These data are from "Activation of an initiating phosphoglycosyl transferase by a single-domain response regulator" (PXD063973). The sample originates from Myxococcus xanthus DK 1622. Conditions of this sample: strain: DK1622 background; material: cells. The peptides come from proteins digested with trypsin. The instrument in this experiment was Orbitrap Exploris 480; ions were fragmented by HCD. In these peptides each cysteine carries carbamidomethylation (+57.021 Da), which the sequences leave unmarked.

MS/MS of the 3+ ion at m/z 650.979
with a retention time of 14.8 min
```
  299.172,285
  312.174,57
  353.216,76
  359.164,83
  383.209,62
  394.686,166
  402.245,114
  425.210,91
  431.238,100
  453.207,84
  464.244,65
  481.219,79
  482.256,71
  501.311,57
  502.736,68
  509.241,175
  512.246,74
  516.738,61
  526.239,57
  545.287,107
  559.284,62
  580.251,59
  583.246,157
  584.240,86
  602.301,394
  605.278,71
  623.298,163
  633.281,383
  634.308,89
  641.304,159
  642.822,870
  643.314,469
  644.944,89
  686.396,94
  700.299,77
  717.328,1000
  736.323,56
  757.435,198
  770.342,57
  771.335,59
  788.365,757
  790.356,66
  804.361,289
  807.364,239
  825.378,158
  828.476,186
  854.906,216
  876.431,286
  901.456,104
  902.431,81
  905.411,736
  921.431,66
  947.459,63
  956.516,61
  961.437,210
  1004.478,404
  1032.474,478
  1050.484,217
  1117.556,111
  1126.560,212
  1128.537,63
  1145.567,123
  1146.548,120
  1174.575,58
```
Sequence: ELGTDTHAPGALAN[Deamidated]GNGAQR
Conf.: fairly high, 90%
Backbone bonds with an ion: 8 of 19
From protein: carbonic anhydrase (cynT, Q1D328)
Taxon: Myxococcus xanthus
Peak assignments: y4 at 431.238; y5 at 545.287; y6 at 602.301; y7 at 717.328; y7^2+ at 359.164; y8 at 788.365; y8^2+ at 394.686; y9 at 901.456; y12 at 1126.560; y18^2+ at 854.906; b8 at 825.378; b11 at 1050.484; y7-NH3 at 700.299; y8-NH3 at 771.335; y19-H2O^2+ at 902.431; b7-H2O at 736.323; b8-H2O at 807.364; b10-H2O at 961.437; b10-H2O^2+ at 481.219; b11-H2O at 1032.474; b11-H2O^2+ at 516.738; b12-H2O at 1145.567